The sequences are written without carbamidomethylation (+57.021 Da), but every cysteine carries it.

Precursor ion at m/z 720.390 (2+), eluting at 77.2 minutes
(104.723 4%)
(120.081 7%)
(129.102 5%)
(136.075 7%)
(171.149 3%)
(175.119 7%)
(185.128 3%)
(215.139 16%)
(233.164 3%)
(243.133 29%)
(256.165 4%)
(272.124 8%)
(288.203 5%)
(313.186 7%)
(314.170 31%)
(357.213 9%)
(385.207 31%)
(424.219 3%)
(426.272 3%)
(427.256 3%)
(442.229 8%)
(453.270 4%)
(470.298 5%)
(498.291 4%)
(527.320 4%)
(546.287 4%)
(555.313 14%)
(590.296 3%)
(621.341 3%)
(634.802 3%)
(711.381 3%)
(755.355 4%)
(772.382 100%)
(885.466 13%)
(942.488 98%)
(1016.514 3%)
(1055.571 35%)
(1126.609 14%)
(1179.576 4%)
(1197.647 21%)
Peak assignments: 175.12 y1; 288.20 y2; 546.29 y4; 772.38 y6; 885.47 y7; 942.49 y8; 1055.57 y9; 1126.61 y10; 1197.65 y11; 243.13 b2; 314.17 b3; 385.21 b4; 498.29 b5; 555.31 b6; 755.36 y6-NH3; 215.14 a2; 357.21 a4; 470.30 a5; 527.32 a6; 711.38 parent-H2O++; 185.13 int. AI; 256.17 int. AAI; 272.12 int. EAA; 313.19 int. AAIG
Best hit: LEAAIGIPEEELR, probability 0.99
Elemental formula: C63H106N16O22
Neutral mass: 1438.765 Da

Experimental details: Cleaved with trypsin. For these measurements the instrument was Orbitrap Exploris 480 and fragmentation was done by HCD.